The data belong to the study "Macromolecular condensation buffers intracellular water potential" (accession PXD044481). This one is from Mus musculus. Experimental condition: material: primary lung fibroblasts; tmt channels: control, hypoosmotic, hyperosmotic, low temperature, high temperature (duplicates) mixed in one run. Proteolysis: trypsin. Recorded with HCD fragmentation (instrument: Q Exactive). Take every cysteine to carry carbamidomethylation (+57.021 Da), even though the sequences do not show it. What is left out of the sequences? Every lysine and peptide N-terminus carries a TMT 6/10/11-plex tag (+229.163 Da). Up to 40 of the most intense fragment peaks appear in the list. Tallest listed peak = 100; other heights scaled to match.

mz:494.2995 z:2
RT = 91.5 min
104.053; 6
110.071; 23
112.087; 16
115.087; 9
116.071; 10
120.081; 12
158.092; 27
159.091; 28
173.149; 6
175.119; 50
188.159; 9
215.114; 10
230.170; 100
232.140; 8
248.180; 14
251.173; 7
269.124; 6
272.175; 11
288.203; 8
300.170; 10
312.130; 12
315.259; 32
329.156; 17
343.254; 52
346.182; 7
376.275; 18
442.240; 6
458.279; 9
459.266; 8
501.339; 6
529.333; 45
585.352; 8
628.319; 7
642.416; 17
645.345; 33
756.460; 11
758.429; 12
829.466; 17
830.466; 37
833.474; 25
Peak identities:
- y(1), 175.12
- y(2), 232.14
- y(4), 346.18
- y(5), 459.27
- y(6), 645.35
- b(1), 343.25
- b(2), 529.33
- b(3), 642.42
- b(5), 756.46
- y(1)-17, 158.09
- y(2)-17, 215.11
- y(4)-17, 329.16
- y(5)-17, 442.24
- y(6)-17, 628.32
- a(1), 315.26
- a(2), 501.34
- int(WI-28), 272.18
- int(WI), 300.17
- imm. R-17, 112.09
- imm. W, 159.09
- whole tag, 230.17
Top candidate: LWIGGGR - uncertain or WLIGGGR - outside chance
Precursor neutral mass: 986.584 Da